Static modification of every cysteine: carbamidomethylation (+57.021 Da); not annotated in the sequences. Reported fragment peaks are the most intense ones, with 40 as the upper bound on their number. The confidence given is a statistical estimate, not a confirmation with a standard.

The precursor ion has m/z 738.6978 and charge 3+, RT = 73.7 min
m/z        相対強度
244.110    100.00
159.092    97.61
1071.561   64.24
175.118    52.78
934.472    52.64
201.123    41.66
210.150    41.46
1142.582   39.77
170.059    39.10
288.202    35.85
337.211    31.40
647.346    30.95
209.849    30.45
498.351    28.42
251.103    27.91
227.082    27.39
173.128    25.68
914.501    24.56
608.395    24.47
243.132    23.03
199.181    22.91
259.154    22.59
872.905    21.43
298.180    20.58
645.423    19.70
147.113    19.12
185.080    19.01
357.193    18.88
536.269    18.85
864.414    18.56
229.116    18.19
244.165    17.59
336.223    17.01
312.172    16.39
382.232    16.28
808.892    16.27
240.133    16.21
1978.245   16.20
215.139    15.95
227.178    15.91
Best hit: WGIIEVENMAHCEFPLLR (0.90)
Formula: C100H152N26O27S2; Precursor error: -2.1 ppm; Cleavages seen: 8 of 17; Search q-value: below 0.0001; Protein match: Septin-12 (SEPTIN12, Q8IYM1); Observed mass: 2213.072 Da; Order not shown by the fragments: W1-G2, E5-M9, C12-L16
Peaks accounted for:
- 159.09: imm W
- 175.12: y1
- 201.12: internal-EV-28
- 215.14: internal-IE-28
- 229.12: internal-EV
- 243.13: internal-IE
- 244.11: b2
- 288.20: y2
- 357.19: b3
- 536.27: y8^2
- 864.41: y14-17^2
- 872.91: y14^2
- 934.47: y7
- 1071.56: y8
- 1142.58: y9

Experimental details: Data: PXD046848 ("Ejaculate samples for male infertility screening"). This sample is of Homo sapiens origin. Recorded for this sample: material: spermatozoa; clinical group: healthy normozoospermic fertile. Proteolysis was carried out with trypsin. The instrument was Q Exactive HF.